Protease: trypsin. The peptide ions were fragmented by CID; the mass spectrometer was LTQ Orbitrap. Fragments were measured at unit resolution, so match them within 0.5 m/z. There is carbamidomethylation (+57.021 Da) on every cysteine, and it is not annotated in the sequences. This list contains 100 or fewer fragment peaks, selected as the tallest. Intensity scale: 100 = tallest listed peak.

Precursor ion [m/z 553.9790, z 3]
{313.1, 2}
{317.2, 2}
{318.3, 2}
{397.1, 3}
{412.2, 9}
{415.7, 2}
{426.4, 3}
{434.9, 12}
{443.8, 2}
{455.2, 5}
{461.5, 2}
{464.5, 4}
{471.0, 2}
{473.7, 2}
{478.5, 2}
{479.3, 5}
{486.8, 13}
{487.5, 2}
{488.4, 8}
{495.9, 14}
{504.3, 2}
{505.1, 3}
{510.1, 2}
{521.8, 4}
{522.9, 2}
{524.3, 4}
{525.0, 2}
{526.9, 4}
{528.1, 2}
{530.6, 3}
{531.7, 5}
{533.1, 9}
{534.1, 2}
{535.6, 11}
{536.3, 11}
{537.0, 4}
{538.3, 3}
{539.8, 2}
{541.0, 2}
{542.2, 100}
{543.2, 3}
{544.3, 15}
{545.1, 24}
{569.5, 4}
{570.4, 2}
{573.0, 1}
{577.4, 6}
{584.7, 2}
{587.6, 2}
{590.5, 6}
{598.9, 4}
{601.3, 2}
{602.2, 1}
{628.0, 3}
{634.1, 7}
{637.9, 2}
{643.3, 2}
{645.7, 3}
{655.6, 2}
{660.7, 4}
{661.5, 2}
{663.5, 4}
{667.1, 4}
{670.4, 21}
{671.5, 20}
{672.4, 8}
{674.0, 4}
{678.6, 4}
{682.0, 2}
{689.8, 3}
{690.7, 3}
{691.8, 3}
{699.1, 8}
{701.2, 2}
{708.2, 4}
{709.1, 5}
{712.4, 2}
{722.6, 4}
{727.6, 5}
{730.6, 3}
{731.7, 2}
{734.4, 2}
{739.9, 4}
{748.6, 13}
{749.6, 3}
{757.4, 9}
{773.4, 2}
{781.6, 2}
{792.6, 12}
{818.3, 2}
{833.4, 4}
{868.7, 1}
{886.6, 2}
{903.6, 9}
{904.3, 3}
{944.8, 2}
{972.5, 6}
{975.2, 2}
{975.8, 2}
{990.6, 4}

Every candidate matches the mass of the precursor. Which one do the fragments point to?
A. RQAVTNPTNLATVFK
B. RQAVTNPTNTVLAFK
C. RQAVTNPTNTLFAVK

Final answer: C, RQAVTNPTNTLFAVK. b and y ions with a match: 11 for A, 13 for B and 17 for C.

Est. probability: 99%
Fragment assignments: y5 (577.4) | y6 (678.6) | y7 (792.6) | y9 (990.6) | y9++ (495.9) | b4 (455.2) | b6 (670.4) | b8++ (434.9) | b10++ (542.2) | b14++ (757.4) | y9-H2O++ (486.8) | b14-H2O++ (748.6)